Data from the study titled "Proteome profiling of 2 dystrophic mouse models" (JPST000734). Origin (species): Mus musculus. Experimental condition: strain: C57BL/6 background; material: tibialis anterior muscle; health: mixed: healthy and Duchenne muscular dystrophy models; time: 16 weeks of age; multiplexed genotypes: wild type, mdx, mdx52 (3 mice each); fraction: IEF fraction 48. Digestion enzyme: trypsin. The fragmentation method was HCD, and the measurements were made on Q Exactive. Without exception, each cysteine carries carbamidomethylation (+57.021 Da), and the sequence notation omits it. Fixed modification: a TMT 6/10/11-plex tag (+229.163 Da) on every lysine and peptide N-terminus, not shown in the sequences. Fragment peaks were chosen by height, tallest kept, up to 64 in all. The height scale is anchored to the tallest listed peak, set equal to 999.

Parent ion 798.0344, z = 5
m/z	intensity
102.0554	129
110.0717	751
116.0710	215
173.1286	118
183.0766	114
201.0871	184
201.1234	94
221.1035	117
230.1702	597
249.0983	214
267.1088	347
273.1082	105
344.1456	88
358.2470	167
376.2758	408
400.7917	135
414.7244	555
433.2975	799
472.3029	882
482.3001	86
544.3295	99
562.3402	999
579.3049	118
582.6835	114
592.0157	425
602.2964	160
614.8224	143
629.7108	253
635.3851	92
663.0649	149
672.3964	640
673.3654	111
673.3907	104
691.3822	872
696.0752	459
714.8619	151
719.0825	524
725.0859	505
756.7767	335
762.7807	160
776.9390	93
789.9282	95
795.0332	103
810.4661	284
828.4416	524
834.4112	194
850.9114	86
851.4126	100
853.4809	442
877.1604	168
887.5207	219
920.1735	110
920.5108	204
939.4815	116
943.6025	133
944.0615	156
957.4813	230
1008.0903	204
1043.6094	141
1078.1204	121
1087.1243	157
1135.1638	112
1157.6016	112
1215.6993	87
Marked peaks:
102.06	Imm-E
110.07	Imm-H
173.13	SL-CO internal
183.08	EA-H2O internal
201.09	EA internal
201.12	SL internal
230.17	whole tag
249.10	EH-H2O internal
267.11	EH internal
273.11	E[Methyl]E internal
344.15	E[Methyl]EA internal
358.25	b2(2+)
376.28	y1
414.72	y5(2+)
433.30	y2
472.30	b4(2+)
544.33	y3-H2O
562.34	y3
579.30	y8(2+)
592.02	b9(3+)
614.82	y9(2+)
629.71	b10(3+)
672.40	b11(3+)
673.37	y4-H2O
691.38	y4
696.08	b12(3+)
714.86	y11(2+)
725.09	b13(3+)
762.78	b14(3+)
810.47	b15(3+)
828.44	y5
850.91	y13(2+)
851.41	y13(2+) iso1
853.48	b16(3+)
877.16	b17(3+)
887.52	b9(2+)
920.17	b18(3+)
920.51	b18(3+) iso1
939.48	y6-H2O
943.60	b4
944.06	b10(2+)
957.48	y6
1008.09	b11(2+)
1043.61	b12(2+)
1078.12	b13-H2O(2+)
1087.12	b13(2+)
1135.16	b14-NH3(2+)
1157.60	y8
Match: KQIDQEKSELQASLE[Methyl]EAEASLEHEEGK [about even] / KQIDQEKSELQASLEE[Methyl]AEASLEHEEGK [about even] / KQIDQEKSELQASLEEAE[Methyl]ASLEHEEGK [less likely]
Protein match: Myosin-4 (Myh4, Q5SX39)
Position in protein: 1535-1561
Species: Mus musculus
Observed mass: 3985.136 Da